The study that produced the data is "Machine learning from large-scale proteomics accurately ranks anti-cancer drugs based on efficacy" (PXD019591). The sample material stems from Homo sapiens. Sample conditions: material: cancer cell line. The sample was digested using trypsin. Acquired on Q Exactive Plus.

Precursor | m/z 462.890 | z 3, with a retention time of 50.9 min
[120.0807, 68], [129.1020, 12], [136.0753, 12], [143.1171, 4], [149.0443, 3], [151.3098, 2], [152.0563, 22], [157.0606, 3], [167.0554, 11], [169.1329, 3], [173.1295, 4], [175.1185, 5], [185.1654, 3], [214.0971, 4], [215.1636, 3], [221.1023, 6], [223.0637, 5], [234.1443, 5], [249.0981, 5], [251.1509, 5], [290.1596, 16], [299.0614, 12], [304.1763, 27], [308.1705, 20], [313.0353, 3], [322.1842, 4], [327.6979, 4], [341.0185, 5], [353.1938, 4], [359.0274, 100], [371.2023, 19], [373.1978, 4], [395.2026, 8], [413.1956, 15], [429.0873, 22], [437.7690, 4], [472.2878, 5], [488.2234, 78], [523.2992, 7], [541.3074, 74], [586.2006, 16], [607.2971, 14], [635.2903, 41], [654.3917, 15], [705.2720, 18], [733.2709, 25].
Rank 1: RFS[Phospho]DFLGLHSK
Confidence: firm, 99%
Mods: phosphorylation on S3; Chemical formula: C60H92N17O19P; Calculated monoisotopic mass: 1385.6493 Da; Share of listed intensity explained: 61%; Bonds covered: 6 of 10; Observed mass: 1385.648 Da
Annotation: [(488.2234, "b4-H3PO4"), (541.3074, "y5"), (120.0807, "imm F"), (635.2903, "b5-H3PO4"), (304.1763, "b2"), (733.2709, "b5"), (308.1705, "internal GLH"), (371.2023, "y3"), (705.2720, "a5"), (586.2006, "b4"), (654.3917, "y6"), (129.1020, "y1-H2O"), (395.2026, "internal GLHS"), (523.2992, "y5-H2O"), (234.1443, "y2"), (251.1509, "internal LH"), (353.1938, "y3-H2O"), (373.1978, "b3-H3PO4"), (327.6979, "y6 2+")]